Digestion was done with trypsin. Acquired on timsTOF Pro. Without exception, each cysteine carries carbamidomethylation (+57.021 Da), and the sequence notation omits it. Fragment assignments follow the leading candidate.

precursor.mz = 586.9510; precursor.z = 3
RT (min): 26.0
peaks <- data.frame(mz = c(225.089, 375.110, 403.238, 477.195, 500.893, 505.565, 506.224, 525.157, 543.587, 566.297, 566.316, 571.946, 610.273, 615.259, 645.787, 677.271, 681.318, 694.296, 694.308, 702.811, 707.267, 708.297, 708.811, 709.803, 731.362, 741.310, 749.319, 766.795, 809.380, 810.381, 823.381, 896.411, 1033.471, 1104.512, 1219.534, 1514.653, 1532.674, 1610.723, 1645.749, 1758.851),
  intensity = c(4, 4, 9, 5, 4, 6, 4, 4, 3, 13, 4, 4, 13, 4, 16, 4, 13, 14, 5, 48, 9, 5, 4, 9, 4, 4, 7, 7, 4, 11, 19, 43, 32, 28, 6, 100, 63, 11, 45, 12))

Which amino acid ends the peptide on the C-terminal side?
Residue: arginine (R).

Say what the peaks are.
y4 = 566.297, y5 +D = 681.318, y6 +Q = 809.380, y7 +S = 896.411, y8 +H = 1033.471, y9 +A = 1104.512, y10 +D = 1219.534, y10^2+ = 610.273, y11^2+ +A = 645.787, y12^2+ +N = 702.811, y13 +Q = 1532.674, y14 +L = 1645.749, y14^2+ = 823.381, y12-NH3^2+ = 694.296, y13-H2O = 1514.653, parent = 1758.851, internal-QDYV = 506.224

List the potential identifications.
ILQNADAHSQDYVER
Probability: 0.99

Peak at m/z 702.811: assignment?
The ion observed at m/z 702.811 is y12^2+. It represents the last 12 residues (NADAHSQDYVER), charge 2+.

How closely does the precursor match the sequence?
The m/z calculates to 586.9517, so the error is -1.2 ppm.

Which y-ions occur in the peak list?
y4, y5, y6, y7, y8, y9, y10, y11, y12, y13 and y14.